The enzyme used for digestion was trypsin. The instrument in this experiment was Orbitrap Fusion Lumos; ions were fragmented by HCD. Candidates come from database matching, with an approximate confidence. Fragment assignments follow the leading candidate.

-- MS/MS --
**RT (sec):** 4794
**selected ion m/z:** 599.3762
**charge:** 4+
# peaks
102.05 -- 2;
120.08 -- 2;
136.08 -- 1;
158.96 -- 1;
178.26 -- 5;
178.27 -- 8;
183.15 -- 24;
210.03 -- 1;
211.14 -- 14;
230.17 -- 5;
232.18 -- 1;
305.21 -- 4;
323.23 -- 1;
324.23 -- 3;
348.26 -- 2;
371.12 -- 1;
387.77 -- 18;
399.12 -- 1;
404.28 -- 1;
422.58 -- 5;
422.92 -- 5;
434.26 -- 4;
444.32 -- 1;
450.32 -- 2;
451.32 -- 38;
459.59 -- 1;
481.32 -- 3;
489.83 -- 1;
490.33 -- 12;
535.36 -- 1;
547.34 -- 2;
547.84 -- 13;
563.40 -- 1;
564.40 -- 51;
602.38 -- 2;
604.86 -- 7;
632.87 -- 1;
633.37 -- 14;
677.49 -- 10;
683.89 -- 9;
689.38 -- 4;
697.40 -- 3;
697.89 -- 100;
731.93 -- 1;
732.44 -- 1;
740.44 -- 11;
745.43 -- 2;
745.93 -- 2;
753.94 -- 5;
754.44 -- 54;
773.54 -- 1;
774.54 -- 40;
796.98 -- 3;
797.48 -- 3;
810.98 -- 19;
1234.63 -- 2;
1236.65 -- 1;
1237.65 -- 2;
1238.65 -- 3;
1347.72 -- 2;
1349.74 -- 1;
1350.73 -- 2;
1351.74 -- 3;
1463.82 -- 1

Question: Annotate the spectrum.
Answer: immonium E 102.05 | internal LP-CO 183.15 | internal LP 211.14 | cleaved tag 305.21 | internal LLP 324.23 | y4^2+ 387.77 | b1 434.26 | y5^2+ 444.32 | y1 451.32 | b3-H2O^2+ 481.32 | b3^2+ 490.33 | b2 547.34 | b4^2+ 547.84 | y2 564.40 | b5^2+ 604.86 | b6^2+ 633.37 | y3 677.49 | b7-NH3^2+ 689.38 | b7^2+ 697.89 | b8-H2O^2+ 745.43 | b8-NH3^2+ 745.93 | b8^2+ 754.44 | y4 774.54 | b9^2+ 810.98

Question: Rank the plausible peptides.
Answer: [+304.2071]-ELK[+304.2071]DNGELLPILK[+304.2071] (prob. 99%)

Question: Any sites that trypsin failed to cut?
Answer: It contains 1, located after K3.